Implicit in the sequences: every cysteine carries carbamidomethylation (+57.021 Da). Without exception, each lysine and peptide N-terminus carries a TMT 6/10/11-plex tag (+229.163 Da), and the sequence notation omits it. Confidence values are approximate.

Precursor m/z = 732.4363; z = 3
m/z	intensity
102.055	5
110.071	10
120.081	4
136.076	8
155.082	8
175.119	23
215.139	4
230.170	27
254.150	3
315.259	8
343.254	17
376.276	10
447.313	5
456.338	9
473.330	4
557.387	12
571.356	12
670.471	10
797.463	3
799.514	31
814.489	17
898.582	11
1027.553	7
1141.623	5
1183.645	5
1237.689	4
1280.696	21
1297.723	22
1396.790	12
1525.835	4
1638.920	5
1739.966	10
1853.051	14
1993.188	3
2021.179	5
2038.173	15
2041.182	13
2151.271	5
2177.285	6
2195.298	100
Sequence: LLTLEVPGVTESRPSVLR
Est. probability: 99%
Mods: only the fixed ones; Chemical formula: C95[13C]4H172N25[15N]O29; Precursor error: -0.8 ppm; Matched intensity: 82%; Bonds covered: 9 of 17; Measured neutral mass: 2194.287 Da; Order not shown by the fragments: P7-E11, S12-R13, P14-L17
Labelled peaks: 2195.298 [p+], 799.514 [b5+], 230.170 [whole tag], 175.119 [y1+], 1297.723 [y12+], 1280.696 [y12-NH3+], 343.254 [b1+], 814.489 [y7+], 1853.051 [y17+], 1396.790 [y13+], 557.387 [b3+], 571.356 [y5+], 898.582 [b6+], 1739.966 [y16+], 670.471 [b4+], 456.338 [b2+], 315.259 [a1+], 155.082 [int(PG)], 1027.553 [y9-NH3+], 1638.920 [y15+], 102.055 [E immonium], 2021.179 [b17+], 1183.645 [y11-NH3+], 215.139 [int(LT)], 1525.835 [y14+], 254.150 [int(VPG)], 1993.188 [a17+], 797.463 [y7-NH3+]

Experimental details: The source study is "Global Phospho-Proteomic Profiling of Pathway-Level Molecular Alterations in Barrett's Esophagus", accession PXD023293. The sample was sourced from Homo sapiens. Sample conditions: material: esophageal biopsy; multiplexed: Barrett's esophagus, paired adjacent normal and non-Barrett's control biopsies. Digest: trypsin. The instrument used was Q Exactive HF-X. The software merged each recognised isotope cluster into one peak at charge 1.